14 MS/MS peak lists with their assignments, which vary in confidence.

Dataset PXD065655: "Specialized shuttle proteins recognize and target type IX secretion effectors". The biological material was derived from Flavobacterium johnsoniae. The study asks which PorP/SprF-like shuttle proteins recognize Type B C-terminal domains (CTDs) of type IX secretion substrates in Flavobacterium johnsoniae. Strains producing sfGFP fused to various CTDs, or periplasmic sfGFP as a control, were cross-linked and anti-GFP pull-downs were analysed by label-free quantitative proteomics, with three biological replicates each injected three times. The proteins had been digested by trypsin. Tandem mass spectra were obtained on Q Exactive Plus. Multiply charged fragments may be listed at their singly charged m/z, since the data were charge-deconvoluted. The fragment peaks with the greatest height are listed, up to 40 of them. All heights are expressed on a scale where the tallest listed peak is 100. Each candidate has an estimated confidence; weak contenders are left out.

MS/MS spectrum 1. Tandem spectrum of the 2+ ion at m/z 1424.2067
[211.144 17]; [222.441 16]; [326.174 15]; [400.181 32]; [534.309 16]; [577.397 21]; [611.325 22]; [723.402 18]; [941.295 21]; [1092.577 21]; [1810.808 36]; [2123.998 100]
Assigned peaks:
1810.808 y16
2123.998 y19
400.181 b4
723.402 b7
211.144 internal PI
Interpretation: TPNSPIITIVDNFNTDNSIIENEGTK selected as M+1
Confidence: toss-up

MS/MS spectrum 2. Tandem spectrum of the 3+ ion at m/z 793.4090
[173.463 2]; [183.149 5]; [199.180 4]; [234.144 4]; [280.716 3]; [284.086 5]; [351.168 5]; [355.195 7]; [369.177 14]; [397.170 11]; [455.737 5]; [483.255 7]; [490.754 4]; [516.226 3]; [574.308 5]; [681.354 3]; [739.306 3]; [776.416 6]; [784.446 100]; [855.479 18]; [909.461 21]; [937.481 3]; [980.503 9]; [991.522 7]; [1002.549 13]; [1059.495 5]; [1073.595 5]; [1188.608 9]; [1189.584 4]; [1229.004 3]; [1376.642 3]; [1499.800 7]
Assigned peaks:
574.308 y4
784.446 y6
855.479 y7
1002.549 y8
1073.595 y9
1188.608 y10
1499.800 y13
991.522 y17 2+
284.086 b3
397.170 b4
1376.642 b13
1059.495 b10-H2O
369.177 a4
355.195 internal PEK
483.255 internal PEKQ
681.354 internal PEKQPT
Interpretation: EN[Ammonia-loss]GIPEKQPTIDAFAPLYHVR
Confidence: toss-up

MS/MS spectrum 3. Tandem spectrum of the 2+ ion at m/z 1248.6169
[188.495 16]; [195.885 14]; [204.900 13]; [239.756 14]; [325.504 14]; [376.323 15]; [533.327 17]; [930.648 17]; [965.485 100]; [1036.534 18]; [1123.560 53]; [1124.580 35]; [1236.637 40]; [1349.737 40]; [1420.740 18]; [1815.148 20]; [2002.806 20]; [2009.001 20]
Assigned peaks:
533.327 y5
965.485 y9
1036.534 y10
1123.560 y11
1236.637 y12
1349.737 y13
1420.740 y14
Interpretation: LWSNGETSNSAIISAPGDYSVTVK
Confidence: very likely
PTMs: none | Precursor mass error: +0.5 ppm

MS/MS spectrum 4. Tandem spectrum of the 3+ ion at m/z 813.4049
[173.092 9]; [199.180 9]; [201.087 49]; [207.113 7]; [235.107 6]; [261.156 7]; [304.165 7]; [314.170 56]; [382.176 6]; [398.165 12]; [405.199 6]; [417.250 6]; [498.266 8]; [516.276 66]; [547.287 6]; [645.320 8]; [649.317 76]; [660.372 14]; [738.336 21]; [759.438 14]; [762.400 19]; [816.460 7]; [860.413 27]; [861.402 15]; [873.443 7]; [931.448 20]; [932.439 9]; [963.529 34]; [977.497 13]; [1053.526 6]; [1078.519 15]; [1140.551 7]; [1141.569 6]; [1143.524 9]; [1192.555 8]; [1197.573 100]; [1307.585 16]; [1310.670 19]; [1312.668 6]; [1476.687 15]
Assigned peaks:
261.156 y2
516.276 y5
645.320 y6
860.413 y8
931.448 y9
1078.519 y10
1192.555 y11
1307.585 y12
738.336 y14 2+
547.287 b5
660.372 b6
759.438 b7
816.460 b8
963.529 b9
173.092 y3-NH3 2+
498.266 y5-H2O
304.165 internal GFV
398.165 internal PAN[Deamidated]N
417.250 internal GFVI
Interpretation: DKGFVIVGFPAN[Deamidated]NFASQEPGTNK
Confidence: very likely
Lower-ranked matches: DKGFVIVGFPANN[Deamidated]FASQEPGTNK - long shot
PTMs: deamidation on N12 | Precursor mass error: +0.6 ppm

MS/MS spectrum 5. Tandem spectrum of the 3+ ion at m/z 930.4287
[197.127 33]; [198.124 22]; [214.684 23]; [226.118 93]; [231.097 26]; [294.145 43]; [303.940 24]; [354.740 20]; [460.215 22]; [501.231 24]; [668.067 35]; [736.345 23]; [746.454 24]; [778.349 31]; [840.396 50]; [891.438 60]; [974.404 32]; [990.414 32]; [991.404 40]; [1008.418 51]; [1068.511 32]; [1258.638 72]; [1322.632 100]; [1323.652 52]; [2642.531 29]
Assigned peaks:
294.145 y2
840.396 y6
1322.632 y11
891.438 y15 2+
501.231 b5
1008.418 b10
736.345 y5-NH3
1258.638 y11-CH4SO
990.414 b10-H2O
991.404 b10-NH3
198.124 internal PQ-CO
226.118 internal PQ
460.215 internal W[Dioxidation]LQ
Interpretation: TDGNLGYDTAPQFSPTGNLSW[Dioxidation]LQM[Oxidation]K
Confidence: long shot

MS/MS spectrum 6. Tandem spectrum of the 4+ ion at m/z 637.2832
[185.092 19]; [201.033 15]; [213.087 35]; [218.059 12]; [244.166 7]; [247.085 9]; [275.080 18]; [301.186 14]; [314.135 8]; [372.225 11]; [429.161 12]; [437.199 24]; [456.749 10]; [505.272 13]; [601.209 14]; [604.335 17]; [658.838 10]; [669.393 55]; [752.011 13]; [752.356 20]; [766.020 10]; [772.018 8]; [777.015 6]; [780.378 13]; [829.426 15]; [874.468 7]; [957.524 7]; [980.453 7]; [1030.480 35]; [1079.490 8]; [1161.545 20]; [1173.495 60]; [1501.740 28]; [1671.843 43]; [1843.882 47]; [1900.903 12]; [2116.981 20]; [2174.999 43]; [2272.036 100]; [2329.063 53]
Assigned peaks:
244.166 y2
301.186 y3
372.225 y4
669.393 y7
829.426 y8
957.524 y9
1501.740 y14
1671.843 y16
1843.882 y18
1030.480 y20 2+
2329.063 y22
777.015 y22 3+
218.059 b2
Interpretation: GC[Carbamidomethyl]PD[Carbamidomethyl]TDGDGIADKDDKC[Carbamidomethyl]PTVAGPK
Confidence: long shot
Lower-ranked matches: [Carbamidomethyl]-GC[Carbamidomethyl]PDTDGDGIADKDDKC[Carbamidomethyl]PTVAGPK - long shot; GC[Carbamidomethyl]PDTDGD[Carbamidomethyl]GIADKDDKC[Carbamidomethyl]PTVAGPK - long shot; GC[Carbamidomethyl]PDTD[Carbamidomethyl]GDGIADKDDKC[Carbamidomethyl]PTVAGPK - long shot

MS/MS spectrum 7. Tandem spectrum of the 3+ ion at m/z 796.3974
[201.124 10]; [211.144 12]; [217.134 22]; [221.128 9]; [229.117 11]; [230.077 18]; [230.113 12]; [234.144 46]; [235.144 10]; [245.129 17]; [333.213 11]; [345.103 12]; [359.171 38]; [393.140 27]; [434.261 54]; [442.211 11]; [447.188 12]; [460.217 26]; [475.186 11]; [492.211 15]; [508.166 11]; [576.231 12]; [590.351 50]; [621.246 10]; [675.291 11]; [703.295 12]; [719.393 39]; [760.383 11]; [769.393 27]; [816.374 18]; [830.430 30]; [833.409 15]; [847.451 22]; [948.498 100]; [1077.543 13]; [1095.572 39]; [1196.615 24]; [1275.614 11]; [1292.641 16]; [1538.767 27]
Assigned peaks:
234.144 y2
333.213 y3
434.261 y4
590.351 y6
719.393 y7
847.451 y8
948.498 y9
1095.572 y10
1196.615 y11
229.117 b2
621.246 b5
833.409 b7
830.430 y8-NH3
703.295 b6-NH3
816.374 b7-NH3
201.124 a2
211.144 internal LP
217.134 internal PF-CO
230.077 internal DN
230.113 internal TQ
245.129 internal PF
345.103 internal DNN[Deamidated]
359.171 internal PFN
393.140 internal NN[Deamidated]Y
460.217 internal PFNT
492.211 internal NN[Deamidated]YV
508.166 internal DNN[Deamidated]Y
Interpretation: LDNN[Deamidated]YVLPFNTFTQEGVTVSK
Confidence: toss-up
Lower-ranked matches: LDN[Deamidated]NYVLPFNTFTQEGVTVSK - toss-up

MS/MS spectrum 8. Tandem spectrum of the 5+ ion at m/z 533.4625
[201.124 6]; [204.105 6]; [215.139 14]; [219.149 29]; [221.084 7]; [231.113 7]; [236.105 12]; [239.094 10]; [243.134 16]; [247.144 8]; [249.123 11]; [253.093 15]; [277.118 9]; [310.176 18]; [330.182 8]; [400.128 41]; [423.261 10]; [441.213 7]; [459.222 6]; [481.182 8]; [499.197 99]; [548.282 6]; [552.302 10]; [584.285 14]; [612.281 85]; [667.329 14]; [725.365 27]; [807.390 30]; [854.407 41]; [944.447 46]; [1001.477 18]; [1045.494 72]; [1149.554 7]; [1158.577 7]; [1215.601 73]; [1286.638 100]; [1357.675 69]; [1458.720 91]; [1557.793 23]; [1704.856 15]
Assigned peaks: -
Interpretation: none found

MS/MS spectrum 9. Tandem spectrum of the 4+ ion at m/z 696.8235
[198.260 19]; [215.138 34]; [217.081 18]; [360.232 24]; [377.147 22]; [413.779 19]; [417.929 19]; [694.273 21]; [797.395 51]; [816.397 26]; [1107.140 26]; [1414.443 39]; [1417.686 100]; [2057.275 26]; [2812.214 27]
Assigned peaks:
360.232 y3
797.395 y7
1417.686 y13
816.397 y15 2+
215.138 a2
Interpretation: IEGAGM[Oxidation]AFETETIDYGTIAHNADGKR selected as M+1
Confidence: toss-up

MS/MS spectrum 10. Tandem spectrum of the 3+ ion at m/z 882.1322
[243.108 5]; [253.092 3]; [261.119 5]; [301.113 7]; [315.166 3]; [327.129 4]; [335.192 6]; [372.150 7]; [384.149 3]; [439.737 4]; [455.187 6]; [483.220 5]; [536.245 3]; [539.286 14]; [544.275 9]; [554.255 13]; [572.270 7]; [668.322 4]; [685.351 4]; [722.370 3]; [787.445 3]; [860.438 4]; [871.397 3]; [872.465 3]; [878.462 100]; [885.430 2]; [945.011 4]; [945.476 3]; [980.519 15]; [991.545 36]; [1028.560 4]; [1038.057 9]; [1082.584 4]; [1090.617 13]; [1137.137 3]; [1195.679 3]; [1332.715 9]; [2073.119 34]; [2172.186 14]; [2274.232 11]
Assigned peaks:
335.192 y3
539.286 y5
668.322 y6
878.462 y8
439.737 y8 2+
991.545 y9
1090.617 y10
1332.715 y12
787.445 y14 2+
945.011 y17 2+
980.519 y18 2+
2073.119 y19
2172.186 y20
1137.137 y21 2+
372.150 b4
572.270 b6
685.351 b7
885.430 b9
860.438 y8-H2O
1028.560 y19-NH3 2+
455.187 b5-H2O
554.255 b6-H2O
544.275 a6
243.108 internal NQ
301.113 internal N[Deamidated]GQ
315.166 internal GEK
Interpretation: AN[Deamidated]GQTVLAEGEKINQVLPLEGFSTK
Confidence: likely
Lower-ranked matches: ANGQ[Deamidated]TVLAEGEKINQVLPLEGFSTK - long shot

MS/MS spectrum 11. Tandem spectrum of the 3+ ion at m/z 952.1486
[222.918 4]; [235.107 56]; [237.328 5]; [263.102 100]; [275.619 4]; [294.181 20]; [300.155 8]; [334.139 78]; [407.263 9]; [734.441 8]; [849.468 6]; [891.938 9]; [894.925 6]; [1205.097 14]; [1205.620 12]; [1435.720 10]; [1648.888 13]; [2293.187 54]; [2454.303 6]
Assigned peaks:
294.181 y2
407.263 y3
734.441 y6
849.468 y7
1435.720 y12
2293.187 y20
263.102 b2
334.139 b3
235.107 a2
300.155 internal AID
Interpretation: DFAIDPTGNYLLVGHQYTN[Deamidated]DIVIFK
Confidence: very likely
PTMs: deamidation on N19 | Precursor mass error: +0.5 ppm

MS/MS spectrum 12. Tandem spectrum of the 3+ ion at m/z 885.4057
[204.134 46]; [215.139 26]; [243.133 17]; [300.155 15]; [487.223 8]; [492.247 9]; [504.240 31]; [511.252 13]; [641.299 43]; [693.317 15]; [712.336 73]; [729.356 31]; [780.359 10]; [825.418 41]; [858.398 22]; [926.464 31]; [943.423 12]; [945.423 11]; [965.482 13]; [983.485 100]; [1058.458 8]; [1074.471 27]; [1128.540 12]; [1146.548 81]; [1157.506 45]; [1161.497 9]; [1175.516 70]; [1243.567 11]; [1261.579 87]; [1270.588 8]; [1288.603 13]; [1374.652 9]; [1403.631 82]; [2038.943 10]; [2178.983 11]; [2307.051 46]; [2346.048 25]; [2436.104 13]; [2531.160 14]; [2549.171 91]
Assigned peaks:
204.134 y2
504.240 y5
641.299 y6
712.336 y7
825.418 y8
926.464 y9
983.485 y10
492.247 y10 2+
1146.548 y11
1261.579 y12
1374.652 y13
2038.943 y19
243.133 b2
300.155 b3
965.482 y10-H2O
1128.540 y11-H2O
1243.567 y12-H2O
729.356 y14-H2O 2+
215.139 a2
Interpretation: IEGAGM[Carbamidomethyl]AFESETIDYGTIAHNADGK
Confidence: toss-up
Lower-ranked matches: IEGAGMAFE[Carbamidomethyl]SETIDYGTIAHNADGK - long shot; IEGAGMAFESE[Carbamidomethyl]TIDYGTIAHNADGK - long shot

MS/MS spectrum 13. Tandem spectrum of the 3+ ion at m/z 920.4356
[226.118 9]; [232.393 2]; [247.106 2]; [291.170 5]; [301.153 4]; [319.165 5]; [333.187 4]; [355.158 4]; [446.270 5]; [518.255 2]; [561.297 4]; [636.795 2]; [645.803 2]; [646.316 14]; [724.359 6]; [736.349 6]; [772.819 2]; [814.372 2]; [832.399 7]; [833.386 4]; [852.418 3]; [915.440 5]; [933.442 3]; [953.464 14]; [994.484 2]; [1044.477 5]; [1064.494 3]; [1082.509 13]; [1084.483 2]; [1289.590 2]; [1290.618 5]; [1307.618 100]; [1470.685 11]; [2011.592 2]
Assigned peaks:
333.187 y3
446.270 y4
561.297 y5
724.359 y6
852.418 y7
953.464 y8
1082.509 y9
1307.618 y11
1470.685 y12
319.165 b2
518.255 b4
646.316 b5
832.399 b6
933.442 b7
1064.494 y9-H2O
645.803 y11-NH3 2+
301.153 b2-H2O
915.440 b7-H2O
1044.477 b8-H2O
291.170 a2
226.118 internal PQ
355.158 internal PQE
Interpretation: [Acetyl]-LYAQQWTEVQYPQETQYDLTGR
Confidence: very likely
PTMs: acetylation on the N-terminus | Precursor mass error: -0.9 ppm

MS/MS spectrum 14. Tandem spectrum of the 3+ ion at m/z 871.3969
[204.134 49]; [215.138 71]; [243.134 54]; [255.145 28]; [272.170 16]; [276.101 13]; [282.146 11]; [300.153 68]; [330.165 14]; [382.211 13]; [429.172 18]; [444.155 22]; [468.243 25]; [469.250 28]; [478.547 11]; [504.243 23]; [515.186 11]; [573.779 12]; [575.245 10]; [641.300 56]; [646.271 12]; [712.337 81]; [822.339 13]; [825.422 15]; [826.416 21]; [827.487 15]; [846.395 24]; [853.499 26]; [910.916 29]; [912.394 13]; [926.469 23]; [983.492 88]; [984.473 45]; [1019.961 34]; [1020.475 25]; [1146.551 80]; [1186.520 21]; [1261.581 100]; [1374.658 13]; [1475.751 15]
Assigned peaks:
204.134 y2
504.243 y5
641.300 y6
712.337 y7
825.422 y8
926.469 y9
983.492 y10
1146.551 y11
573.779 y11 2+
1261.581 y12
1374.658 y13
243.134 b2
300.153 b3
282.146 b3-H2O
215.138 a2
330.165 internal TID
Interpretation: IEGAGMAFETETIDYGTIAHNADGK selected as M+1
Confidence: very likely
PTMs: none